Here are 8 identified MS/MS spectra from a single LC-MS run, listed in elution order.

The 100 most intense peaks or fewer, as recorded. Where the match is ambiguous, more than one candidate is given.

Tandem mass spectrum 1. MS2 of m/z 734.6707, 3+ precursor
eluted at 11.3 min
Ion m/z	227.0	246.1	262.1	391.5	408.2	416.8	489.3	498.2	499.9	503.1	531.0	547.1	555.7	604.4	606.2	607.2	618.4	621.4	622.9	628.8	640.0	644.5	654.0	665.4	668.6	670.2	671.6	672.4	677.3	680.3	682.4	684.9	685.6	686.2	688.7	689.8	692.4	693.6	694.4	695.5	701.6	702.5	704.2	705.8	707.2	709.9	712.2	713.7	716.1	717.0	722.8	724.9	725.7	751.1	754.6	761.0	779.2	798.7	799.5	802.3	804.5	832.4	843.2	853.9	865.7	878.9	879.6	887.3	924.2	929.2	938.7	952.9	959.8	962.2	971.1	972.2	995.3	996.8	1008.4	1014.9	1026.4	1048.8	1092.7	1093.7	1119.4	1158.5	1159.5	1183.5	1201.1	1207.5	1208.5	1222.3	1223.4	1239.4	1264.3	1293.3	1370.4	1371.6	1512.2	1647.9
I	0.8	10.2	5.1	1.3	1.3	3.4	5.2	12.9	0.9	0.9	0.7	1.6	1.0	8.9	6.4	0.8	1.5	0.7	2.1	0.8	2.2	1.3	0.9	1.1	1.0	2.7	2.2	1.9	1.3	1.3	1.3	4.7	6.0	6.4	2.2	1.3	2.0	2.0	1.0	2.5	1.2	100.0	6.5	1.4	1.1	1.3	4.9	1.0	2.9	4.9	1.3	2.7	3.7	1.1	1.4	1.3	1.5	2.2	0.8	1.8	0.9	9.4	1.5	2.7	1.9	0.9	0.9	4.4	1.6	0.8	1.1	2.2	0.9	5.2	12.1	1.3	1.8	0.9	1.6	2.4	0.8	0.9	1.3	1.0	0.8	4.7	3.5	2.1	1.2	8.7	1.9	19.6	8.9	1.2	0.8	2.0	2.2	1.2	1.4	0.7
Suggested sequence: SGKRPGGYC[Carbamidomethyl]EDYPESKESR
Certainty: 0.99
Mods: carbamidomethylation on C9 | Backbone bonds with an ion: 5 of 18 | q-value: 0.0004 | Species: Trichococcus patagoniensis | Measured neutral mass: 2200.990 Da
Marked peaks: 262.1 y2+, 606.2 y5+, 832.4 y7+, 416.8 y7++, 887.3 y15++, 1207.5 b11+, 604.4 b11++, 1370.4 b12+, 798.7 b14++, 971.1 b17++, 498.2 y8++ or a5+, 607.2 y5+ isotope, 1208.5 b11+ isotope

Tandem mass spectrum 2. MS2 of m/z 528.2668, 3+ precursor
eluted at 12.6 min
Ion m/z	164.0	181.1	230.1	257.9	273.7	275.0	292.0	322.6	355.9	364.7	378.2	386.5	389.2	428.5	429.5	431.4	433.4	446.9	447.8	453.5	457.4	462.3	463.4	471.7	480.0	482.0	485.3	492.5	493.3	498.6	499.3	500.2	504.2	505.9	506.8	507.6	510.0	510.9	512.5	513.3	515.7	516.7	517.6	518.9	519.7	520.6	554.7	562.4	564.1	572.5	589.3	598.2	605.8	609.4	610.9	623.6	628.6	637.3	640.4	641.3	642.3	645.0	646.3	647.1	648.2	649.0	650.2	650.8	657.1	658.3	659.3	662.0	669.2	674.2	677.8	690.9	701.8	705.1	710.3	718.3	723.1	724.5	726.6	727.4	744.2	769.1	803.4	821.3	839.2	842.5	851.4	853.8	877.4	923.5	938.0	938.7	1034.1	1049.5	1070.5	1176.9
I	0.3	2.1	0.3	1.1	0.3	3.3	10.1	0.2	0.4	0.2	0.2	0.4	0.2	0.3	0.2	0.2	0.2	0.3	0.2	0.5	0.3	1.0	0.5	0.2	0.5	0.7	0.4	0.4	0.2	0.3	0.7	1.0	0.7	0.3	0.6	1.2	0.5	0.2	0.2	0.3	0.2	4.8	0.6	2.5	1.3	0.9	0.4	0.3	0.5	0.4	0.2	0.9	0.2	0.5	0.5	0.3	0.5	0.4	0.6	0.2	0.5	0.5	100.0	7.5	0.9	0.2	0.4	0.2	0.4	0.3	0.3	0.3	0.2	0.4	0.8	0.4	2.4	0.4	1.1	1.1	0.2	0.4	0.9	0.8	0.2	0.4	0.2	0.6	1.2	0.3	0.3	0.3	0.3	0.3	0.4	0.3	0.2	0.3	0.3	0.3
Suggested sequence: YQPQQVESGKYQK
Certainty: 0.90
Mods: none | Backbone bonds with an ion: 1 of 12 | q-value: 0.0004 | Species: Trichococcus patagoniensis | Measured neutral mass: 1581.779 Da
Marked peaks: 646.3 y11++, 292.0 b2+

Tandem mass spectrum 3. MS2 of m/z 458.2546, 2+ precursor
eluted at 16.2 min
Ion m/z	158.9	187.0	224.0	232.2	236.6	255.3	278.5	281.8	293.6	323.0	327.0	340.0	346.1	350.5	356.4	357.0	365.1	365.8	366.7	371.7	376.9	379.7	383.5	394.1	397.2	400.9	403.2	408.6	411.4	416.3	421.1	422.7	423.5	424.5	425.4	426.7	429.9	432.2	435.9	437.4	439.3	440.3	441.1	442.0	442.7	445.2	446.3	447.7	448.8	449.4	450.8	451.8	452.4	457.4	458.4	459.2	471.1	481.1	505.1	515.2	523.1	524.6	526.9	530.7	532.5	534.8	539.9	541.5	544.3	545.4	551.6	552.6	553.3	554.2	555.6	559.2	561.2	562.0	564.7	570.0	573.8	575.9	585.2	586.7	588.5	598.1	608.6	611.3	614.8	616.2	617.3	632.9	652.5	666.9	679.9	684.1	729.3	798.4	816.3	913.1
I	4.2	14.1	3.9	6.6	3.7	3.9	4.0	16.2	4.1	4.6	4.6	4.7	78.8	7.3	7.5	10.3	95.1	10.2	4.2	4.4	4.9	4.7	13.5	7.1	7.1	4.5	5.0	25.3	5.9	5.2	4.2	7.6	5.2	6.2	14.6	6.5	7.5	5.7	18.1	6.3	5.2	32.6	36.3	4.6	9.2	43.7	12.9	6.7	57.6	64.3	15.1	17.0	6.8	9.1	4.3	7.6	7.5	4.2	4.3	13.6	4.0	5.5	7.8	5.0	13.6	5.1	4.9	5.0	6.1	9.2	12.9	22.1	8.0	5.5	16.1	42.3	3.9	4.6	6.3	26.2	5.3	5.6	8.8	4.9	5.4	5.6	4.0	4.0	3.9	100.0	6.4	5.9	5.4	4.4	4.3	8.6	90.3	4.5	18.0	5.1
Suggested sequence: VSLGNVNGR
Certainty: 0.99
Mods: none | Backbone bonds with an ion: 7 of 8 | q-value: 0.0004 | Species: Trichococcus patagoniensis | Measured neutral mass: 914.495 Da
Marked peaks: 232.2 y2+, 346.1 y3+, 445.2 y4+, 559.2 y5+, 616.2 y6+, 729.3 y7+, 365.1 y7++, 816.3 y8+, 408.6 y8++, 187.0 b2+, 357.0 b4+, 798.4 y8-H2O+, 553.3 b6-NH3+, 449.4 precursor-H2O++, 446.3 y4+ isotope, 617.3 y6+ isotope

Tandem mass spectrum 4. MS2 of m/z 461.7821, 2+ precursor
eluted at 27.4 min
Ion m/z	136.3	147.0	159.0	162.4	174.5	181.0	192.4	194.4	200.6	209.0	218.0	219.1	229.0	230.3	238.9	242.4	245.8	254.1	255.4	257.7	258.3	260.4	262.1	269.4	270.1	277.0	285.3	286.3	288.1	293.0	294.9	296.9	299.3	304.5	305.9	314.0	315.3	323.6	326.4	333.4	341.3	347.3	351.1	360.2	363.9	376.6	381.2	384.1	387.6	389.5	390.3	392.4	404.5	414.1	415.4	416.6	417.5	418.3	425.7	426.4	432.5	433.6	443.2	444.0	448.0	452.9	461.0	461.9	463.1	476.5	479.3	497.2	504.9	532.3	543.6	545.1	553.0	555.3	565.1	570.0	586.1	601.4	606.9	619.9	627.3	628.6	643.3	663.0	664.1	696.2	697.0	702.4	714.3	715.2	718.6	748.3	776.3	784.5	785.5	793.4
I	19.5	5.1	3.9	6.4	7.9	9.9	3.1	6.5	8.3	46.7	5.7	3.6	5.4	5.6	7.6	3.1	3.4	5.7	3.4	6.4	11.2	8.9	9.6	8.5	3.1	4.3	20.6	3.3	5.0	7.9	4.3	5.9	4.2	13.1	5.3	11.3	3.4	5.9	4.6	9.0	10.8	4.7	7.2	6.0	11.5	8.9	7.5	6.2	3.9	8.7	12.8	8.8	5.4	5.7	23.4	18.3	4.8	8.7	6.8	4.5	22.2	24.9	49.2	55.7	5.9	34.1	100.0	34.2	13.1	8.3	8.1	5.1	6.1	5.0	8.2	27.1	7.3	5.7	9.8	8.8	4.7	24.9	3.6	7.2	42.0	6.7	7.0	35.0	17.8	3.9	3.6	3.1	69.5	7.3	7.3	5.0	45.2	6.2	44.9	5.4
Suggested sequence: HALPLMLK
Certainty: 0.99
Mods: none | Backbone bonds with an ion: 5 of 7 | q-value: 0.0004 | Species: Trichococcus patagoniensis | Measured neutral mass: 921.550 Da
Marked peaks: 147.0 y1+, 601.4 y5+, 714.3 y6+, 785.5 y7+, 209.0 b2+, 532.3 b5+, 776.3 b7+, 181.0 a2+, 452.9 precursor-H2O++, 715.2 y6+ isotope

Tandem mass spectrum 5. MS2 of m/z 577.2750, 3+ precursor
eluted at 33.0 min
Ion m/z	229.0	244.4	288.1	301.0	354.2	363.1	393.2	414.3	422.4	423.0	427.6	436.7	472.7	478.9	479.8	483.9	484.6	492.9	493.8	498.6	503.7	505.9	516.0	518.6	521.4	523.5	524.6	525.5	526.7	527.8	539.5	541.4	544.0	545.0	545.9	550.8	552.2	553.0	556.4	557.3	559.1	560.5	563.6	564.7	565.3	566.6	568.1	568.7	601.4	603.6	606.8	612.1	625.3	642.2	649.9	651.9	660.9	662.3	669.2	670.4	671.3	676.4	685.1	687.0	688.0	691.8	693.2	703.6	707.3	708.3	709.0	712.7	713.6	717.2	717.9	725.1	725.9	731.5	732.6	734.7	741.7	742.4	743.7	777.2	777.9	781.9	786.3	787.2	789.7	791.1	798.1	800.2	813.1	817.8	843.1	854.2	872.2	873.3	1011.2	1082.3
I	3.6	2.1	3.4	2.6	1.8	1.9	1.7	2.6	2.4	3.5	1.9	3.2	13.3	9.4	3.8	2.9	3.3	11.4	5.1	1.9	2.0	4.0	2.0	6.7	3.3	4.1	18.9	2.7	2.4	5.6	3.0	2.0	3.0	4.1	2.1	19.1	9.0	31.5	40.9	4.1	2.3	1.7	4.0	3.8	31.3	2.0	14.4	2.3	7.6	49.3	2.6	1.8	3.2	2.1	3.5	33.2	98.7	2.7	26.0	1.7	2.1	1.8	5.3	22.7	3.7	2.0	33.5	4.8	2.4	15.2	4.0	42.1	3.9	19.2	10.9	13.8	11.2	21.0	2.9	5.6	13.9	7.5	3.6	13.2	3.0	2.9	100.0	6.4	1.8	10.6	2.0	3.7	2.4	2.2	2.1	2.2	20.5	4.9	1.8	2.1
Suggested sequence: GTFSMTFDHYEAVPK
Certainty: 0.90
Mods: none | Backbone bonds with an ion: 7 of 14 | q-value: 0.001 | Species: Trichococcus patagoniensis | Measured neutral mass: 1728.803 Da
Marked peaks: 414.3 y4+, 422.4 y7++, 553.0 y9++, 603.6 y10++, 669.2 y11++, 712.7 y12++, 786.3 y13++, 625.3 b6+

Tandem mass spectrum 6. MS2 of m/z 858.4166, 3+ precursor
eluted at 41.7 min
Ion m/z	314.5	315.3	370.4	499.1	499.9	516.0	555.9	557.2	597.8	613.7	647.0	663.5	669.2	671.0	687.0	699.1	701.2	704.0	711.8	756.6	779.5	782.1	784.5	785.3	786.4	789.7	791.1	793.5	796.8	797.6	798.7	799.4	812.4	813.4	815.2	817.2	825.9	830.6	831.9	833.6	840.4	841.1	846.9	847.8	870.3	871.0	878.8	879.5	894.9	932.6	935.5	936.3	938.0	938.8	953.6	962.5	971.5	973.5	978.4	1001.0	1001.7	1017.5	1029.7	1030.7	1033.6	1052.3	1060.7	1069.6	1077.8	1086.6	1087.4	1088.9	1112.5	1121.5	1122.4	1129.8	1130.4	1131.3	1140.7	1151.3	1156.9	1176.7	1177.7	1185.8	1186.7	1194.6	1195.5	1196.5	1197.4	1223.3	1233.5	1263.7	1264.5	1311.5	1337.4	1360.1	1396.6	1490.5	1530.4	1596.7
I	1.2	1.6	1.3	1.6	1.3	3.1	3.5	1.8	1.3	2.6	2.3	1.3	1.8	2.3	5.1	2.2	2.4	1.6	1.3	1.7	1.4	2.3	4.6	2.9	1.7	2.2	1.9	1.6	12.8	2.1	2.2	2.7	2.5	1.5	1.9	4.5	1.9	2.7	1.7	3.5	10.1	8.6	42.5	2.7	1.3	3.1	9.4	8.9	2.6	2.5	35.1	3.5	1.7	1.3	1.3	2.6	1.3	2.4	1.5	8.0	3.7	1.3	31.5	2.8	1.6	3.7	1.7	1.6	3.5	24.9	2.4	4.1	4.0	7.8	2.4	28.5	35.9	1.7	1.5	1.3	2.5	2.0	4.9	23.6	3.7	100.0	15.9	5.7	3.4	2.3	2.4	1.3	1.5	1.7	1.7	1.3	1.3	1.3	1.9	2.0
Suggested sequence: GQESNGMIC[Carbamidomethyl]SLAELGYSESVVSKK
Certainty: 0.99
Mods: carbamidomethylation on C9 | Backbone bonds with an ion: 8 of 23 | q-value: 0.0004 | Species: Trichococcus patagoniensis | Measured neutral mass: 2572.228 Da
Marked peaks: 699.1 y13++, 878.8 y16++, 935.5 y17++, 1001.0 y18++, 1029.7 y19++, 1086.6 y20++, 1130.4 y21++, 1194.6 y22++, 796.8 y22+++, 516.0 b5+, 817.2 b8+, 846.9 b16-H2O++, 1185.8 y22-H2O++ or y22-NH3++

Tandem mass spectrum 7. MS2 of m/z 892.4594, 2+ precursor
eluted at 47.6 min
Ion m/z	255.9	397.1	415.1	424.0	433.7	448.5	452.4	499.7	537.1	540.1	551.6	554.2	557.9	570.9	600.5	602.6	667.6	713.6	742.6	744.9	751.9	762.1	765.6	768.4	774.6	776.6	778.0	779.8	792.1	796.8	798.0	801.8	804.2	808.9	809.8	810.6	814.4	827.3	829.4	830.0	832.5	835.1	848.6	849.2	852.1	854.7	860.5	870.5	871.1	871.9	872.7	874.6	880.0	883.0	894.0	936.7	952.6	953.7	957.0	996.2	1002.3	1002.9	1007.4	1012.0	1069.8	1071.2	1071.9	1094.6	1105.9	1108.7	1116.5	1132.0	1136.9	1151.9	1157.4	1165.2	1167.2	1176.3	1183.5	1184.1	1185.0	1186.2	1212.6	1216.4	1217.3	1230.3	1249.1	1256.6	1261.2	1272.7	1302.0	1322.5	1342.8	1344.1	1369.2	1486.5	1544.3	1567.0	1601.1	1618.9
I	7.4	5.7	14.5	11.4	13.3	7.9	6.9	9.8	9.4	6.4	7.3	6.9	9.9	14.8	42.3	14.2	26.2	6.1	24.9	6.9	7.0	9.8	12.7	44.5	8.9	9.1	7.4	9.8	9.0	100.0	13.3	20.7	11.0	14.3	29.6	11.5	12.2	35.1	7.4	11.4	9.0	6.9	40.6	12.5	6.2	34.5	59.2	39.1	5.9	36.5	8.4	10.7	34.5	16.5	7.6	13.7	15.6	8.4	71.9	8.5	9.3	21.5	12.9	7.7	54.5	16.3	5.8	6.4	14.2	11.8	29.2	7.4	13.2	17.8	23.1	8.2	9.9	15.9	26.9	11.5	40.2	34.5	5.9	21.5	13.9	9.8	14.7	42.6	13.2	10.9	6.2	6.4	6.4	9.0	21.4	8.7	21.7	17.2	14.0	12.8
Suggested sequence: NWNLADLPM[Oxidation]LPENLK
Certainty: 0.98
Mods: oxidation on M9 | Backbone bonds with an ion: 7 of 14 | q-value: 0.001 | Species: Trichococcus patagoniensis | Measured neutral mass: 1782.904 Da
Marked peaks: 600.5 y5+, 713.6 y6+, 860.5 y7+, 1256.6 y11+, 742.6 y13++, 415.1 b3+, 827.3 b7+, 397.1 b3-H2O+

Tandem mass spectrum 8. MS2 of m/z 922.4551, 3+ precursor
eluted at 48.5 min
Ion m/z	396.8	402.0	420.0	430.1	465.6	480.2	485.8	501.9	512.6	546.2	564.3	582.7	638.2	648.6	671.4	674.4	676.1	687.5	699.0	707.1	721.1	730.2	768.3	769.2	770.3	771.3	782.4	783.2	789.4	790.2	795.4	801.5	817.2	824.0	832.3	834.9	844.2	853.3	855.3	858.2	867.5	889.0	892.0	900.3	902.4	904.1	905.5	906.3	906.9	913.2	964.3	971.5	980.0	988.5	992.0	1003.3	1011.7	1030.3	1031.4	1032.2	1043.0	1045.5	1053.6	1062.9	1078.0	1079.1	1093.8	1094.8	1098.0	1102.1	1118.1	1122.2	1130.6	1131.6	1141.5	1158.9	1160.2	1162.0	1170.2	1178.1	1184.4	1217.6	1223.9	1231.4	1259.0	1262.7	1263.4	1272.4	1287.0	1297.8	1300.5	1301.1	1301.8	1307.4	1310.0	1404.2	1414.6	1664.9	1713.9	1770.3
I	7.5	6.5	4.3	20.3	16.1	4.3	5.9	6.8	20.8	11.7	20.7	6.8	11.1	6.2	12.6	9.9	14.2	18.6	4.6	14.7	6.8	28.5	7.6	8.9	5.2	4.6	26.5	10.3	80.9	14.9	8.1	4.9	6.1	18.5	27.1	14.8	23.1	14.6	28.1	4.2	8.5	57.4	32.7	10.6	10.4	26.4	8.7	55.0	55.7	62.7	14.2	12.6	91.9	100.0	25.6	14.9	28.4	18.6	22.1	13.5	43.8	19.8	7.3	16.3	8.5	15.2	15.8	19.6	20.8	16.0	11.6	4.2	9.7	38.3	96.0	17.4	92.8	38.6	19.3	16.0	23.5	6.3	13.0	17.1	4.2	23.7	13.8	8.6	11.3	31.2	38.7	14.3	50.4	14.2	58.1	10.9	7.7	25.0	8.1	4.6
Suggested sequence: GNAGFGLSEDETEKEVSLILDGEEVK
Certainty: 0.90
Mods: none | Backbone bonds with an ion: 9 of 25 | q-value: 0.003 | Species: Trichococcus patagoniensis | Measured neutral mass: 2764.343 Da
Marked peaks: 789.4 y7+, 902.4 y8+, 730.2 y13++, 1031.4 y18++, 1160.2 y21++, 1297.8 y24++, 1307.4 b13+, 832.3 b16++, 1045.5 b20++, 1310.0 b25++, 721.1 y13-H2O++, 980.0 b19-H2O++, 1301.1 b25-H2O++, 1131.6 y20++ or b22++

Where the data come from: The sample material stems from Trichococcus patagoniensis. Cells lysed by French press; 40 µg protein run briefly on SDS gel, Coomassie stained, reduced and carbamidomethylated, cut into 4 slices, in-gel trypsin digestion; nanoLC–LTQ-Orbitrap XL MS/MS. Recorded for this sample: strain: DSM 18806T; material: cells; treatment: growth at 30 °C; extract: French press lysate, in-gel tryptic digest; fraction: gel slice a. The sample was digested using trypsin. The spectra were recorded with CID fragmentation. Low-resolution MS/MS; allow 0.5 m/z on fragment masses.